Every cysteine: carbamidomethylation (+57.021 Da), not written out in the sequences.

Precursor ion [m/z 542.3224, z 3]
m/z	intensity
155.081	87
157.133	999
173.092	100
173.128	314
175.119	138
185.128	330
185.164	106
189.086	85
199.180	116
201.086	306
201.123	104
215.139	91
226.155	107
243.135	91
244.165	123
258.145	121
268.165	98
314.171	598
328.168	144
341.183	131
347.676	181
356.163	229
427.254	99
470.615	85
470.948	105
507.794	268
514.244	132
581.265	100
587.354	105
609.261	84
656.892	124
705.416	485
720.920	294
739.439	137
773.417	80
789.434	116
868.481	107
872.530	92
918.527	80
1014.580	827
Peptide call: AIAELIPKEVATIEK
Assignment confidence: about even, 60%
Observed mass: 1623.945 Da
Fragment matches: y7 789.43, y9 1014.58, y9^2 507.79, y13^2 720.92, b2 185.13, y2-H2O 258.15, a2 157.13, int. IAE 314.17, int. IAEL 427.25

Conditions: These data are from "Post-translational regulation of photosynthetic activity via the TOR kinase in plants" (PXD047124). The sample was sourced from Nicotiana benthamiana. Conditions of this sample: material: leaf. The protease used was trypsin. MS/MS on Q Exactive, fragmentation by HCD.